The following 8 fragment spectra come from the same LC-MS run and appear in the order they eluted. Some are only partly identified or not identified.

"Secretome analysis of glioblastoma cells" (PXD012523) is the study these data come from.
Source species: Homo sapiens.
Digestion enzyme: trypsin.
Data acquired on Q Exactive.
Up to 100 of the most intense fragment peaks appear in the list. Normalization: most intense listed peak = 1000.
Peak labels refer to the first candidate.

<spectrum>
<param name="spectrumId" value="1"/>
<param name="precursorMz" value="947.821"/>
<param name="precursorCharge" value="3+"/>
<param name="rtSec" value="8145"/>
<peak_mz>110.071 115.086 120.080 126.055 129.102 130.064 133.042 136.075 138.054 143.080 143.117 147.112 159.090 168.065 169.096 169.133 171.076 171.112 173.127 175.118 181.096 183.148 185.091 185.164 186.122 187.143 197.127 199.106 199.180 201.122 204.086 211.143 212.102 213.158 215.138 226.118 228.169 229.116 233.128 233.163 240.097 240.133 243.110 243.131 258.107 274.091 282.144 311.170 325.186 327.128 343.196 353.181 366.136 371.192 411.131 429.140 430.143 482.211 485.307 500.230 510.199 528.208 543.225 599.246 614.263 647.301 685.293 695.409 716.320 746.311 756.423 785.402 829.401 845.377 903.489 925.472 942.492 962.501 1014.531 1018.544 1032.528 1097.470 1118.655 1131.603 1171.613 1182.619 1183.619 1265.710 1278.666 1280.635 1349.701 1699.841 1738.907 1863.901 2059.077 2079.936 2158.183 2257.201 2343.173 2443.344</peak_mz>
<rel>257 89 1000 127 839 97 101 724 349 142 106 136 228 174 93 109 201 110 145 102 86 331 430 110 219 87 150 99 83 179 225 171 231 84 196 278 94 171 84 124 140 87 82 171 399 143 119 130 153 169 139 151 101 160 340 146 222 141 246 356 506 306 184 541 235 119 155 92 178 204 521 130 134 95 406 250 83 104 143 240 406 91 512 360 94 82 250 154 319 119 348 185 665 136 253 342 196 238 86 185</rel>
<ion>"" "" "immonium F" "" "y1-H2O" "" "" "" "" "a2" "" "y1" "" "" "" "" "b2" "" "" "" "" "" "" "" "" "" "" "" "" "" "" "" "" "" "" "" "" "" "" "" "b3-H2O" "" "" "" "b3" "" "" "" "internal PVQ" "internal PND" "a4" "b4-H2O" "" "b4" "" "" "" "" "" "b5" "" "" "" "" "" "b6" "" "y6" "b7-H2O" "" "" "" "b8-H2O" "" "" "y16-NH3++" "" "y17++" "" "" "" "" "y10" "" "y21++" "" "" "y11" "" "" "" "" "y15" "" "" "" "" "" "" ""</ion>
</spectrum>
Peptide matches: {"[+26.0157]-SGSLEFSIAGQPNDFFPVQVSFVSKK": 0.35, "something unlisted": 0.65}
Observed mass: 2840.441 Da

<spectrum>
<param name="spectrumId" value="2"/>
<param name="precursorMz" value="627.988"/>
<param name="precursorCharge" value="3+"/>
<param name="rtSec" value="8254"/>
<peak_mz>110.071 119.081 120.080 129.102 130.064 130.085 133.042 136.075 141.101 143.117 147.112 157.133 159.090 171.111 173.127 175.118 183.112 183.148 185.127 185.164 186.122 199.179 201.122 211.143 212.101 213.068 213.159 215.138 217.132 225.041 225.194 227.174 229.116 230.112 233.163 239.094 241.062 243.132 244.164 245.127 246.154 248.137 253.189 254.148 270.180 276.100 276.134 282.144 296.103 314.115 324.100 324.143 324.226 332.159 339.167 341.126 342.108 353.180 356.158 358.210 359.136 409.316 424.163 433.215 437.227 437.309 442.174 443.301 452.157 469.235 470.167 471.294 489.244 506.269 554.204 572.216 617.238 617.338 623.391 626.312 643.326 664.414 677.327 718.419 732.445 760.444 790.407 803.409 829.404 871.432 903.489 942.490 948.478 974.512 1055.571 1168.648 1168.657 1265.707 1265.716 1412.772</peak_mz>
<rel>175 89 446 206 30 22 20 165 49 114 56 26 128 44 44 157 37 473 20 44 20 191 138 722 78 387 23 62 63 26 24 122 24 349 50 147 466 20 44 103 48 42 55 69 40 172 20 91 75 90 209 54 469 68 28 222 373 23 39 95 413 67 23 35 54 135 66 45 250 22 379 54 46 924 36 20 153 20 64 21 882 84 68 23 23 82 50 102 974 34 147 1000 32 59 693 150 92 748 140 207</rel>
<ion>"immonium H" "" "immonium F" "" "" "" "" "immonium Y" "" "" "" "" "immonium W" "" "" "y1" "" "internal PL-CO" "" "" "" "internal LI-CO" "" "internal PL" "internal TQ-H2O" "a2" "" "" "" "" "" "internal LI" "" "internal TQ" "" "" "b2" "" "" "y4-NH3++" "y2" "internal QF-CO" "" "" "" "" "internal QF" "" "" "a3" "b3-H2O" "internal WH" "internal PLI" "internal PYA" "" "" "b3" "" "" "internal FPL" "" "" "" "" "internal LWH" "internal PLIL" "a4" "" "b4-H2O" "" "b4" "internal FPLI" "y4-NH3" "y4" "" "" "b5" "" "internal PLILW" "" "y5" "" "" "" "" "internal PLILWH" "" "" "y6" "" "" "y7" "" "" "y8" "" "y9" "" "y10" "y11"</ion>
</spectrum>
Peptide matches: {"C[+39.9949]PTQFPLILWHPYAR": 0.75, "something unlisted": 0.25}
Observed mass: 1880.942 Da

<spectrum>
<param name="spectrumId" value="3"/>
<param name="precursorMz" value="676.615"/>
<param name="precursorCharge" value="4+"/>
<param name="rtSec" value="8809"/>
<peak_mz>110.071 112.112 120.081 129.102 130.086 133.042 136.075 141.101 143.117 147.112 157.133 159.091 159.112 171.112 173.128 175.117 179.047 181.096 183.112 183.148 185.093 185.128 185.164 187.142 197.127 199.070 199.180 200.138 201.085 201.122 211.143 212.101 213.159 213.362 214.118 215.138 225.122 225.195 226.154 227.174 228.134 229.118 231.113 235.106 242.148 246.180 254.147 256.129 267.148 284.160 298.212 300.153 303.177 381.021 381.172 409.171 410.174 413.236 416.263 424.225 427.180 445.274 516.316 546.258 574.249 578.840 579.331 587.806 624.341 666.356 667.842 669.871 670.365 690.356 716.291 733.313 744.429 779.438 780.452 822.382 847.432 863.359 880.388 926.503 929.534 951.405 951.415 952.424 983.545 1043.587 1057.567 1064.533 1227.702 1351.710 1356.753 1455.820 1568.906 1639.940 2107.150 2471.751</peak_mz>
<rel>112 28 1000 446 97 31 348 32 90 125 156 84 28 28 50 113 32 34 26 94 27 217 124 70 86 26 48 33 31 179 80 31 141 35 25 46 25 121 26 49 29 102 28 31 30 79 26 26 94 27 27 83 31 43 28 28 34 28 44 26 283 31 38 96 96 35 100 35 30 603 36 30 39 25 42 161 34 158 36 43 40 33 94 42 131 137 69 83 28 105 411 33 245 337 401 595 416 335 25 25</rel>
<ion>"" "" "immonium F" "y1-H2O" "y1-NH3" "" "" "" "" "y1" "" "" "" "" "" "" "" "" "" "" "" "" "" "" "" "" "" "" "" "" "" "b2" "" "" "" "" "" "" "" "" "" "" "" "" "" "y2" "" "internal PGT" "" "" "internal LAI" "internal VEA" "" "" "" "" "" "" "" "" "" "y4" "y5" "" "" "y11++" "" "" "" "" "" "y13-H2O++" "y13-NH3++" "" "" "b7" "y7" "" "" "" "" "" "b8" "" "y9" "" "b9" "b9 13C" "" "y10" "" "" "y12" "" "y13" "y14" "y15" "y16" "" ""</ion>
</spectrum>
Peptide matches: {"[+57.0215]-GPGTSFEFALAIVEALNGKEVAAQVK": 0.70, "something unlisted": 0.30}
Observed mass: 2702.431 Da

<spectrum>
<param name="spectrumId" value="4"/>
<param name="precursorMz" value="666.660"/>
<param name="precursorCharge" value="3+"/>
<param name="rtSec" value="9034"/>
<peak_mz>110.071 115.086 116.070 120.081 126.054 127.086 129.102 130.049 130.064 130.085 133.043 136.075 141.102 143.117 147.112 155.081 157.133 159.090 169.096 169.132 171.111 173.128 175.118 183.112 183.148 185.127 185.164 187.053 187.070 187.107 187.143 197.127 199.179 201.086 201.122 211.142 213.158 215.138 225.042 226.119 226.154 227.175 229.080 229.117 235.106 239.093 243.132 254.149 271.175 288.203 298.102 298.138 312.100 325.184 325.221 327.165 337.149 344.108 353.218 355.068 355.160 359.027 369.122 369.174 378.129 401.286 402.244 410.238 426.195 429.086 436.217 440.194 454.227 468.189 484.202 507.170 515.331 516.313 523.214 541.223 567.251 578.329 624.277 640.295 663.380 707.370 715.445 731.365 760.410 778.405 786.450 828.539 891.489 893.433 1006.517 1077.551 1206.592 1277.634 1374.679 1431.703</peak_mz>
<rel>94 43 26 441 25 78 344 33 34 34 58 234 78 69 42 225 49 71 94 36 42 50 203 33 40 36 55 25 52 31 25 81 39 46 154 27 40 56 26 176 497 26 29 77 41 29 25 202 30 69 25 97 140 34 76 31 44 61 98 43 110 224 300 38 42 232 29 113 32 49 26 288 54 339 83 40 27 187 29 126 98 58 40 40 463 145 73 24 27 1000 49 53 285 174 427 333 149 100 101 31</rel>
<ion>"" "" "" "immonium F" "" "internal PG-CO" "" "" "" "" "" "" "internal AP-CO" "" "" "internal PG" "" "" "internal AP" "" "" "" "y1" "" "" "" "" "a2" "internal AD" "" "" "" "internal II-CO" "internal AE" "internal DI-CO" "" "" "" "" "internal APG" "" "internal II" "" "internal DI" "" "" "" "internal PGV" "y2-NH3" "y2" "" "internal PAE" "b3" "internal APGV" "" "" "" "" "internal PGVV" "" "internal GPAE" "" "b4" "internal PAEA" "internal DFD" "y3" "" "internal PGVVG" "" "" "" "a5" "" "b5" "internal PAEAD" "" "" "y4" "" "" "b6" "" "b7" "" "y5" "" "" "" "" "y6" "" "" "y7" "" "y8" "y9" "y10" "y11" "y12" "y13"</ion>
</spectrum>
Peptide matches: {"C[+39.9949]APGVVGPAEADIDFDIIR": 0.70, "something unlisted": 0.30}
Observed mass: 1996.958 Da

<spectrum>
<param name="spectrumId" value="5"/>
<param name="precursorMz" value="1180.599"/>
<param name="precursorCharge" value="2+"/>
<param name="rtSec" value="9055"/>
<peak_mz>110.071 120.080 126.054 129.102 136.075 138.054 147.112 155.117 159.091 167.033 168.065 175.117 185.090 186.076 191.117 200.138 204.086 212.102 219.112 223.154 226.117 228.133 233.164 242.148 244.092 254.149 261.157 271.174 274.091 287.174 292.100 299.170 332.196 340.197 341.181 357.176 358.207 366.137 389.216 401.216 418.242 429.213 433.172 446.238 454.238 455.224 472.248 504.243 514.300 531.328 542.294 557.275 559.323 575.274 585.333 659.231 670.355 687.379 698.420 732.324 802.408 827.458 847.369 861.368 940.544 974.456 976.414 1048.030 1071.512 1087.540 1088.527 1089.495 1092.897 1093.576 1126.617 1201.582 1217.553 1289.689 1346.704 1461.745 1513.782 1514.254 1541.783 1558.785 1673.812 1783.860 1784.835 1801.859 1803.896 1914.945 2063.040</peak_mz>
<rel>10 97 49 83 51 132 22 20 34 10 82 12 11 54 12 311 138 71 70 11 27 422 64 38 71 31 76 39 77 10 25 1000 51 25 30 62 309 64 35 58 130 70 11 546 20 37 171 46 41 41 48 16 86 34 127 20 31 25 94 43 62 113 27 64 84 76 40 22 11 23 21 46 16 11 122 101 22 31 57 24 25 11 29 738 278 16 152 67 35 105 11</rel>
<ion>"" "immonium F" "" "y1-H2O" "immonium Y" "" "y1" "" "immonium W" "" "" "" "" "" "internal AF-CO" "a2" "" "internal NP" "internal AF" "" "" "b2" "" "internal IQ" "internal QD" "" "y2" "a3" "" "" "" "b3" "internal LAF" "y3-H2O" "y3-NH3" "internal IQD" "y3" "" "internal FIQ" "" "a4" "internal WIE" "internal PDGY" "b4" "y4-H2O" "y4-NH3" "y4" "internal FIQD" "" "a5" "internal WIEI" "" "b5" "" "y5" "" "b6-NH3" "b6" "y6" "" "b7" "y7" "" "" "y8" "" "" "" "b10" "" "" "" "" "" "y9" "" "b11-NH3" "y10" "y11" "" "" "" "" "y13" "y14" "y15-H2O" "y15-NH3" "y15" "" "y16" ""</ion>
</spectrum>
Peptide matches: {"[+57.0215]-GLAFIQDPDGYWIEILNPNK": 0.65, "something unlisted": 0.35}
Observed mass: 2359.183 Da

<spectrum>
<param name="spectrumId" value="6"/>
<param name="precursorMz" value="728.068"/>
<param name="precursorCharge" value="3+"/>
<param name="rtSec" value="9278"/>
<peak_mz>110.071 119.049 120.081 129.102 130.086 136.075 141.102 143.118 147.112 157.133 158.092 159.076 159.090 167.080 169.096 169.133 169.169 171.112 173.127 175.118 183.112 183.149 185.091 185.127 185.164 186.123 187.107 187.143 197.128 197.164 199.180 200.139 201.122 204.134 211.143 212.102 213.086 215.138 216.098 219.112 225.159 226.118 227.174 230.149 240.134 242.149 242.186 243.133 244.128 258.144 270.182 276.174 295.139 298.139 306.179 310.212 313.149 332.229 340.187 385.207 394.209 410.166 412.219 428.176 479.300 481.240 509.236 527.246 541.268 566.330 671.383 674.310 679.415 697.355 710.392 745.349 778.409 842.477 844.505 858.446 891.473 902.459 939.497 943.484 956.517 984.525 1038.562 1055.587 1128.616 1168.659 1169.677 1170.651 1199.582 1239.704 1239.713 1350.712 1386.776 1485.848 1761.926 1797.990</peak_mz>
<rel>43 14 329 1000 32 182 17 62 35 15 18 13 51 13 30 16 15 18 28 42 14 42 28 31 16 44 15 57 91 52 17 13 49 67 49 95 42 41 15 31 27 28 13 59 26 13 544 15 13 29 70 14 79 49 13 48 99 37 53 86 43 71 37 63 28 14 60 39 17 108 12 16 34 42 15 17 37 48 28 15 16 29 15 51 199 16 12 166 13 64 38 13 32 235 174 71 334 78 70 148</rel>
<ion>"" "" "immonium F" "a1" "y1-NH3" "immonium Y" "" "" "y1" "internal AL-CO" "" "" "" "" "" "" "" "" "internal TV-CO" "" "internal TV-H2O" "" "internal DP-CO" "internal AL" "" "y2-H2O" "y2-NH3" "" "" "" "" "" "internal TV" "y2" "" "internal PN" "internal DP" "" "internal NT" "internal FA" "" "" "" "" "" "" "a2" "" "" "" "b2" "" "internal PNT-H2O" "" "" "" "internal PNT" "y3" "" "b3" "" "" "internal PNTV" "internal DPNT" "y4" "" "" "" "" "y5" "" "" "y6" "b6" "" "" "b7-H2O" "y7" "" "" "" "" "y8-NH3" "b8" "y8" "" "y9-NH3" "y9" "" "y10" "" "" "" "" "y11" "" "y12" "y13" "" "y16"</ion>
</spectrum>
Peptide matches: {"[+57.0215]-VLDPNTVFALVNYISFKGK": 0.75, "something unlisted": 0.25}
Observed mass: 2181.182 Da

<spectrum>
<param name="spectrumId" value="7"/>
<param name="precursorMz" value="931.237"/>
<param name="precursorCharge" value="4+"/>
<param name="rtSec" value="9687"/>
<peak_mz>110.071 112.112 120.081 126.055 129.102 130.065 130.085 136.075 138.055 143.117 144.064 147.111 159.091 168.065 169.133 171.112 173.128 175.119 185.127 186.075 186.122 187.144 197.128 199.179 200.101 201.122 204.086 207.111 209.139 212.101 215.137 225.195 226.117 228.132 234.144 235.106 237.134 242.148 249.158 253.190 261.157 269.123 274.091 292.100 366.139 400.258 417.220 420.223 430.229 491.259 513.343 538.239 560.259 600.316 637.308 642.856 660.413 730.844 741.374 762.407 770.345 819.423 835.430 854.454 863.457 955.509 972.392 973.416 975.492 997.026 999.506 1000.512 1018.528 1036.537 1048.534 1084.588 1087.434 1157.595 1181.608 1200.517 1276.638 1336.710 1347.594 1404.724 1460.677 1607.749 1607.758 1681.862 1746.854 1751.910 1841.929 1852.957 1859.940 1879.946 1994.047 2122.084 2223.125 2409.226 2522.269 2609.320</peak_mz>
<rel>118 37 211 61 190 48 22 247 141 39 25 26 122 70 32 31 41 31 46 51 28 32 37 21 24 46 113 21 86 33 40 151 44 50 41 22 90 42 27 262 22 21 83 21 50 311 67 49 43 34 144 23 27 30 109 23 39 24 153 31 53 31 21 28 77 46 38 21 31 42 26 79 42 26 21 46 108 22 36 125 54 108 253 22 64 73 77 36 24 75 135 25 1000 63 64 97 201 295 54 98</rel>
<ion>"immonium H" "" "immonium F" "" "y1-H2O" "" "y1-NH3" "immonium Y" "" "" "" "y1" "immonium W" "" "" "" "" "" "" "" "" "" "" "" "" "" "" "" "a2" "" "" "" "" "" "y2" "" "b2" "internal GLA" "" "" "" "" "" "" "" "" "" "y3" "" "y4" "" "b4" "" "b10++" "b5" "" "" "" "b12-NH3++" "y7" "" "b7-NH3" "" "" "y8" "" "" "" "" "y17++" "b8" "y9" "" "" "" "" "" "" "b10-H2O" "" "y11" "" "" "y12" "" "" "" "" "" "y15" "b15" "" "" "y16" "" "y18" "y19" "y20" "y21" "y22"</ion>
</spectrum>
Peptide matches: {"HVDWVKAYLSIWTELQAYIKEFHTTGLAWSK isolated at M+1": 0.99}
Chemical formula: C178H258N42O46
Theoretical neutral mass: 3719.9140 Da
Matched intensity: 38%
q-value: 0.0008
Observed mass: 3720.919 Da (M+1 peak)

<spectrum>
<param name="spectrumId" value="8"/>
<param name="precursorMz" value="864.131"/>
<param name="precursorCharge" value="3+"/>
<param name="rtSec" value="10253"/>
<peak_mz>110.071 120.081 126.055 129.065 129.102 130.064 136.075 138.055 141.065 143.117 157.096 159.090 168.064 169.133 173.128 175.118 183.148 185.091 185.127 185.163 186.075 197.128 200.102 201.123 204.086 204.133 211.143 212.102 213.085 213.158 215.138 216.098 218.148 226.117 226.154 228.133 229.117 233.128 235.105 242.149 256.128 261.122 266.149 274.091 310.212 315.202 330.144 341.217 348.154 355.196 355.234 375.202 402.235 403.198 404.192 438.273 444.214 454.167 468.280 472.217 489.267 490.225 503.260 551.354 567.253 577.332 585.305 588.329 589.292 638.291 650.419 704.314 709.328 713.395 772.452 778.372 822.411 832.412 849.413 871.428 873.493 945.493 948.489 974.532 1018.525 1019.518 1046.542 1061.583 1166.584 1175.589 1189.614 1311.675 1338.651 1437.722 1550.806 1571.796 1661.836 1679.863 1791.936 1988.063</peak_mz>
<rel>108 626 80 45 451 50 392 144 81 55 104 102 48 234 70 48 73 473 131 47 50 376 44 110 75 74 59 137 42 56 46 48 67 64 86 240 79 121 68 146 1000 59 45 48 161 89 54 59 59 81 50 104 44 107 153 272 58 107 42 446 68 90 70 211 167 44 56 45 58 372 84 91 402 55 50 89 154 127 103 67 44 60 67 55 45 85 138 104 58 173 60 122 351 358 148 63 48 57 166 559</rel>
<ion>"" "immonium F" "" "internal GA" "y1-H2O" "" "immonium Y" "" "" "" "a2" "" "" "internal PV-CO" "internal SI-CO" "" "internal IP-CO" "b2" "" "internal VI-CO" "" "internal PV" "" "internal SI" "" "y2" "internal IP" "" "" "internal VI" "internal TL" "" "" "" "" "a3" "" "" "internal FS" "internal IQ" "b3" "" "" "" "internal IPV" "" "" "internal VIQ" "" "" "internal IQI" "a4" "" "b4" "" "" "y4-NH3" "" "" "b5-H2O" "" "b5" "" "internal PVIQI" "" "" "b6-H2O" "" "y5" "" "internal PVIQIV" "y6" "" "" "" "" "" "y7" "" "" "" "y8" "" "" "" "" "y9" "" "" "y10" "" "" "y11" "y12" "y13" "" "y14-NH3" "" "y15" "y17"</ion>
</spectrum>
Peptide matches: {"[+26.0157]-TGAFSIPVIQIVYETLKDQQEGK": 0.85, "something unlisted": 0.15}
Theoretical neutral mass: 2589.3690 Da
Matched intensity: 62%
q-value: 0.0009
Observed mass: 2589.371 Da